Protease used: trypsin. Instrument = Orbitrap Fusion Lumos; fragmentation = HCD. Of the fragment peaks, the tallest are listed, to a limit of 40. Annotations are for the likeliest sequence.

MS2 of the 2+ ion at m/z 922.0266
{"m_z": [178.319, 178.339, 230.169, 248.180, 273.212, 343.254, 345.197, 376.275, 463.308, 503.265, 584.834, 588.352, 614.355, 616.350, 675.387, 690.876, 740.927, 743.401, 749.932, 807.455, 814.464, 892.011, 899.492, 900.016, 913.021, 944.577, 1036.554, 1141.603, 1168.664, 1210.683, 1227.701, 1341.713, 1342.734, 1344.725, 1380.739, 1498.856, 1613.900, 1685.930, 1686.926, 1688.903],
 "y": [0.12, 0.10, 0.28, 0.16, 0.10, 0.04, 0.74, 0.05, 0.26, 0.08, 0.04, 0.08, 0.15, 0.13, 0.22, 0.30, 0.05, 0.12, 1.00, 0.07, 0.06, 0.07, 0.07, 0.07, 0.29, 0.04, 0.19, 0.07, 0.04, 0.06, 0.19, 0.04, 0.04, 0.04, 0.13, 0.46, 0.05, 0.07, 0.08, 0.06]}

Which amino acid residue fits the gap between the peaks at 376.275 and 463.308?
The match is serine (S): gap 87.033, residue mass 87.032.

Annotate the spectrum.
whole tag 230.17
b1 345.20
y1 376.28
y2 463.31
b3 503.27
b8^2 584.83
a4 588.35
y8^2 614.36
b4 616.35
y4 675.39
b10^2 690.88
y11-H2O^2 740.93
y11^2 749.93
y5-NH3 814.46
precursor-H2O^2 913.02
y6 944.58
b8 1168.66
y8-NH3 1210.68
y8 1227.70
b10 1380.74
y11 1498.86

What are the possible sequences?
(+229.16)-N(+0.98)GTLPWLRPDSK(+229.16)
Conf.: 99%

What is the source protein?
S-adenosylmethionine synthase isoform type-2 (MAT2A, P31153), residues 170 to 181.

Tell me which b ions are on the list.
b1, b3, b4, b8 and b10.

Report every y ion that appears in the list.
y1, y2, y4, y6, y8 and y11.

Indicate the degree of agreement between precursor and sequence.
m/z calculated: 922.0275. Resulting error: -1.0 ppm.